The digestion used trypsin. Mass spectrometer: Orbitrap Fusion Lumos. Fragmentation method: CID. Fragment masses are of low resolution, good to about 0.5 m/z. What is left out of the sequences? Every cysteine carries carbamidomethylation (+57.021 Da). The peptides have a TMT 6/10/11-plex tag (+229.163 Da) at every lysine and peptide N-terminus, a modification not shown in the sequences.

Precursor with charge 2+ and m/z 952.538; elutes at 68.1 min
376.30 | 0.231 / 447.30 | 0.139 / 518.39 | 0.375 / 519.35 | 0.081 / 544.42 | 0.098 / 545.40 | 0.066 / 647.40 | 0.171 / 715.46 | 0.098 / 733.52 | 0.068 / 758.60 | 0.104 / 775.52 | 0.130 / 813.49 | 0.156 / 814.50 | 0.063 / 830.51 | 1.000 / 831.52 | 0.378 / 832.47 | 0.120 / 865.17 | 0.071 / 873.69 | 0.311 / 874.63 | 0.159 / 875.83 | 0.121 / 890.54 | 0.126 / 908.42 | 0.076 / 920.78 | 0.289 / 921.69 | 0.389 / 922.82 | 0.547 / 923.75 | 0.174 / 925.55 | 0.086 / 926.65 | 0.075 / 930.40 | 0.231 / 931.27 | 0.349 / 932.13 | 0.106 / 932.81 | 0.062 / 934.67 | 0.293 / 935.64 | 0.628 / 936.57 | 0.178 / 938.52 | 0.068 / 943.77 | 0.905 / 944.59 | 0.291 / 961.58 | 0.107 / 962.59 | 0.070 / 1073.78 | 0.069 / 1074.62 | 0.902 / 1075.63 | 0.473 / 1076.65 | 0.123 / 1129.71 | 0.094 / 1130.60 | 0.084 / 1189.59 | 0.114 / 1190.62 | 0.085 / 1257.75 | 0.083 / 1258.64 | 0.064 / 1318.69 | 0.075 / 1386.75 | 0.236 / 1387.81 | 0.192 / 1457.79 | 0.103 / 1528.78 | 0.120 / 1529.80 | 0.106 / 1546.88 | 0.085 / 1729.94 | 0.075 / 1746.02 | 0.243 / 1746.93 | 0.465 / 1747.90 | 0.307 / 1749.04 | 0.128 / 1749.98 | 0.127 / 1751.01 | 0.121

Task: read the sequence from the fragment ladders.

The precursor is at m/z 952.538, its charge is 2+, and its neutral mass is 1903.061 Da.

y series, read from the C-terminus, beginning at water plus a proton (19.018):
y1 376.30: +357.28 = K(+229.16)
y2 447.30: +71.00 = A
y3 518.39: +71.09 = A
y4 647.40: +129.01 = E
y5 775.52: +128.12 = Q
y6 961.58: +186.06 = W
y7 1074.62: +113.04 = L/I
y8 1189.59: +114.97 = D
y9 1318.69: +129.10 = E
Last y ion to whole peptide (MH+): 585.38 = an open gap

b ladder, read from the N-terminal end, beginning with a proton (1.007):
b 715.46: +714.45 = possibly K(+229.16) + Q, after taking off the terminal +229.16
b 830.51: +115.05 = D
b 1129.71: +299.20 = possibly L/I + W
b 1257.75: +128.04 = Q
b 1386.75: +129.00 = E
b 1457.79: +71.04 = A
b 1528.78: +70.99 = A
Interval from the last b ion to the full peptide (MH+ less H2O): 357.28 = K(+229.16)

Result: (585.38 Da)EDLWQEAAK, incomplete where a mass is shown. Any L could be I.

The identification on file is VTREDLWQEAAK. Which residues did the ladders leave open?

[TMT6plex]-VTR weighs 585.380, for the gap of 585.38.
Calculated mass 1903.057 Da; observed 1903.061 Da.

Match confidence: 99%
Ions assigned: b5 830.51; parent-H2O++ 943.77; y7 1074.62; y7 M+1 1075.63; b5 M+1 831.52; y3 518.39; b9 1386.75; y1 376.30; b9 M+1 1387.81; y4 647.40; b5-NH3 813.49; y2 447.30; y5 775.52; b11 1528.78; y8 1189.59; y6 961.58; b11 M+1 1529.80; b10 1457.79; b4 715.46; b7 1129.71; b6-H2O 925.55; y8 M+1 1190.62; b7 M+1 1130.60; b8 1257.75; y3 M+1 519.35; y9 1318.69; y6 M+1 962.59; b8 M+1 1258.64; b5-NH3 M+1 814.50